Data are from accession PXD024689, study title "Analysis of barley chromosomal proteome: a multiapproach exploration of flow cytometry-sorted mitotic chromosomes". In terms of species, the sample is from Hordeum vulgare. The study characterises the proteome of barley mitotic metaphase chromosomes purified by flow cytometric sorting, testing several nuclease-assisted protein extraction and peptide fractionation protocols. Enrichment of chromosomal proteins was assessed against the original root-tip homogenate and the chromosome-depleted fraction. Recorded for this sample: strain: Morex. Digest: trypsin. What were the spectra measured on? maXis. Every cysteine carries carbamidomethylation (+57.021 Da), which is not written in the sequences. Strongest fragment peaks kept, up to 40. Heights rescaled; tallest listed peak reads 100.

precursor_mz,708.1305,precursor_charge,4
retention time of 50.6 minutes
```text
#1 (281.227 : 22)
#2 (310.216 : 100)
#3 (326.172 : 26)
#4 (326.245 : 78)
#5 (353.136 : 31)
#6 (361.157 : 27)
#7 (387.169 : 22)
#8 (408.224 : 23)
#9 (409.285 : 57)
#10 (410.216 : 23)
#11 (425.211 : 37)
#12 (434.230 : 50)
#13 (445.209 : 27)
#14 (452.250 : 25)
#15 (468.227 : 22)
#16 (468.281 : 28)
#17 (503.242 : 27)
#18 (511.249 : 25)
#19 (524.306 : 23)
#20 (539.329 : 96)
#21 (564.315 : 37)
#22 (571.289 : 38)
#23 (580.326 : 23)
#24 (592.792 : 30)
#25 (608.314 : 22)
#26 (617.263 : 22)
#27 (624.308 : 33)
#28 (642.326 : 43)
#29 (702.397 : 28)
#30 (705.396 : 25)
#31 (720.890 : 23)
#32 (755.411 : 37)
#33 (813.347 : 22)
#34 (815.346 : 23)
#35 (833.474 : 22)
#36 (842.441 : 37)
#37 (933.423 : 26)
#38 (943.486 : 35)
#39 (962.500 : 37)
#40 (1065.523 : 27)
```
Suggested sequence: LLVPLVSAYRYDGPEVNTSLAHSEAK
ID confidence: 0.90
Modified residues: none
Explained intensity: 39%
Cleavages seen: 7 of 25
Protein: Annexin (LOC123406270, A0A8I6YV22)
Protein positions: 148-173
Species: Hordeum vulgare
Neutral mass: 2828.493 Da
Matched peaks: 434.230: y4 | 571.289: y5 | 642.326: y6 | 755.411: y7 | 842.441: y8 | 943.486: y9 | 326.245: b3 | 624.308: y6-18 | 310.216: LVP internal | 326.172: PEV internal | 409.285: VPLV internal